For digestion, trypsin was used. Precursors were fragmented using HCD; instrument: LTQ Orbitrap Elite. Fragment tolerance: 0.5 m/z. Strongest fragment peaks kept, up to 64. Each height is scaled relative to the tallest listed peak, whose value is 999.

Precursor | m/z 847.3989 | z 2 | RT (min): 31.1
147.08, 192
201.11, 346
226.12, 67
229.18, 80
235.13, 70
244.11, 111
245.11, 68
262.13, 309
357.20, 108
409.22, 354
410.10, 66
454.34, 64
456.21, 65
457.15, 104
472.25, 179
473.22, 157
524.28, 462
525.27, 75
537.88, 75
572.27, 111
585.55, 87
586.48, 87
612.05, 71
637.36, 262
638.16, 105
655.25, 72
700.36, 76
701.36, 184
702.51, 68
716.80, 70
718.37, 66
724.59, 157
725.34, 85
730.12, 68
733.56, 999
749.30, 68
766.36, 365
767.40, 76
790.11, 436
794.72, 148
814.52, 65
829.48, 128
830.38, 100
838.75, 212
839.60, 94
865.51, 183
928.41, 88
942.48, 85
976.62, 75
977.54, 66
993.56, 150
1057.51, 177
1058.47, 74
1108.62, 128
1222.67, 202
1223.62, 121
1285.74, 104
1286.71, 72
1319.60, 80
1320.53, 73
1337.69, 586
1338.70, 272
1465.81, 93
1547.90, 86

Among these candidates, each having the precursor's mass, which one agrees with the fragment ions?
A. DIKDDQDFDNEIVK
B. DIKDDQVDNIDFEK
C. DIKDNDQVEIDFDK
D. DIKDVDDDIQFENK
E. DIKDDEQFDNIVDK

C = DIKDNDQVEIDFDK. Matches among the b and y ions: 14 for A, 13 for B, 27 for C, 11 for D and 13 for E.

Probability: 0.99
Identified fragments: 147.08 y(1), 262.13 y(2), 409.22 y(3), 524.28 y(4), 637.36 y(5), 766.36 y(6), 865.51 y(7), 993.56 y(8), 1108.62 y(9), 1222.67 y(10), 612.05 y(10)^2, 1337.69 y(11), 1465.81 y(12), 733.56 y(12)^2, 790.11 y(13)^2, 229.18 b(2), 357.20 b(3), 472.25 b(4), 701.36 b(6), 829.48 b(7), 928.41 b(8), 1057.51 b(9), 1285.74 b(11), 716.80 b(12)^2, 244.11 y(2)-18, 749.30 y(6)-17, 976.62 y(8)-17, 1319.60 y(11)-18, 724.59 y(12)-18^2, 454.34 b(4)-18, 201.11 a(2), 838.75 precursor-18^2, 410.10 y(3) iso1, 525.27 y(4) iso1, 702.51 b(6) iso1, 767.40 y(6) iso1, 1058.47 b(9) iso1, 1223.62 y(10) iso1, 1286.71 b(11) iso1, 1338.70 y(11) iso1